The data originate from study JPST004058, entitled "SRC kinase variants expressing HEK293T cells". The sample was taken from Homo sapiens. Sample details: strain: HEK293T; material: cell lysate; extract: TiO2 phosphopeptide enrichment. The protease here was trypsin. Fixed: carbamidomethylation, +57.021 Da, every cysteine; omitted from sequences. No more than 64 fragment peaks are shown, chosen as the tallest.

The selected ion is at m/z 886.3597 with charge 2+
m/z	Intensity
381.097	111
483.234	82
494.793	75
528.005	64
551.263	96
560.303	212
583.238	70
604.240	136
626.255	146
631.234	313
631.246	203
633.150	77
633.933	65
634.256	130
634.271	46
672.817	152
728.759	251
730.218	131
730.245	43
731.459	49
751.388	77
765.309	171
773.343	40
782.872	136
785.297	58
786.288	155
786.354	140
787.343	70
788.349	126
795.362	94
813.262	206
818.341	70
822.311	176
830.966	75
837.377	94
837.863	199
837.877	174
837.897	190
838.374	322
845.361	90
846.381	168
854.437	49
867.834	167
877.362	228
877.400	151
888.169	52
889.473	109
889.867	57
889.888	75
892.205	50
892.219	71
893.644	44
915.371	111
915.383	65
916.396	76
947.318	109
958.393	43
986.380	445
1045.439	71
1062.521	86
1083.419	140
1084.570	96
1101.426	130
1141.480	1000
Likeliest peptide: HY(+79.97)LHPEEPEY(+79.97)LGK (prob. 0.90)
Modifications: phosphorylation on Y2 and phosphorylation on Y10
Molecular formula: C75H108N18O28P2
Calculated monoisotopic mass: 1770.7056 Da
Intensity explained: 35%
Backbone bonds with an ion: 5 of 12
Source protein: Calmodulin-regulated spectrin-associated protein 1 (CAMSAP1, Q5T5Y3)
Measured neutral mass: 1770.705 Da
Fragment ions:
ion	m/z
b2	381.097
b4	631.234
y6	786.354
parent-H3PO4^2+	837.377
parent-H3PO4^2+ 13C	837.877
parent-H3PO4^2+ 13C2	838.374
parent-H2O^2+	877.362
y7	915.383
b7	986.380
b8	1083.419
y9	1141.480